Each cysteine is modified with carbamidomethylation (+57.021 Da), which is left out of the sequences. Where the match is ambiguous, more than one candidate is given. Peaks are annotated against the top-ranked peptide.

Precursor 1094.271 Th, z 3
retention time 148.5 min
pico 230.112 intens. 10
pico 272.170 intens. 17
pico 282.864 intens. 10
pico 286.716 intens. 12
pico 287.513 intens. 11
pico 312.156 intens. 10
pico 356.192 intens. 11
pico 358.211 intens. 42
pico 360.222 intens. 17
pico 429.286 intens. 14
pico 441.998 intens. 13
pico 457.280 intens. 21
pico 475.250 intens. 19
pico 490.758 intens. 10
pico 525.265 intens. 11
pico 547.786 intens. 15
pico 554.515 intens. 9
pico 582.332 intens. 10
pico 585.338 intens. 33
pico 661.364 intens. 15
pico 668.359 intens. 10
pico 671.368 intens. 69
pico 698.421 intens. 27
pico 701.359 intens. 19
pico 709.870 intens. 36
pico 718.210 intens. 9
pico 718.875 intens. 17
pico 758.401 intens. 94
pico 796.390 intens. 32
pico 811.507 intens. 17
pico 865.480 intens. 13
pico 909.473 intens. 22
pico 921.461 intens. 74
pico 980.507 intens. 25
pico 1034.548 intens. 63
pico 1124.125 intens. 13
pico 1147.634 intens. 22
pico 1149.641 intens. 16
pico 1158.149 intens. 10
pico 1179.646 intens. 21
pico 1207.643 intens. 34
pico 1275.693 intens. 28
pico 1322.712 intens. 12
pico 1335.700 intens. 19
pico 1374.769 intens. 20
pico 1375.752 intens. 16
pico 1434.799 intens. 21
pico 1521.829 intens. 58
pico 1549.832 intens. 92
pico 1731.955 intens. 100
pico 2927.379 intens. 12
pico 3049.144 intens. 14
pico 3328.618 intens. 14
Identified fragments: 230.11 is internal QT, 312.16 is internal PVD, 356.19 is internal NLQ, 358.21 is internal PLF, 360.22 is y3+, 457.28 is internal PLFV, 475.25 is y4+, 490.76 is b9++, 525.27 is internal PVDNV, 547.79 is b10++, 585.34 is internal PLFVQ, 668.36 is b12++, 671.37 is y6+, 698.42 is internal PLFVQL, 709.87 is b13-H2O++, 718.88 is b13++, 758.40 is y7+, 796.39 is b7+, 909.47 is b8+, 921.46 is y8+, 980.51 is b9+, 1034.55 is y9+, 1124.13 is b20++, 1147.63 is y10+, 1179.65 is a11+, 1207.64 is b11+, 1275.69 is y11+, 1335.70 is b12+, 1374.77 is y12+, 1521.83 is y13+, 1549.83 is b14+, 1731.96 is y15+
Plausible peptides: {"DPINRAEIANLQTIPLFVQLLYSPVDNVK": "99%"}
Share of listed intensity explained: 79% | Backbone bonds with an ion: 18 of 28 | Source protein: Junction plakoglobin a (JUP, A0A671TTF4) | Location: 559-587 | Precursor neutral mass: 3279.791 Da

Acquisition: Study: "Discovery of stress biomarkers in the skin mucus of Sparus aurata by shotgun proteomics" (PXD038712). The sample originates from Sparus aurata. Recorded for this sample: material: skin mucus; treatment: hypoxia. Proteins were cut into peptides with trypsin. MS/MS acquired on Q Exactive.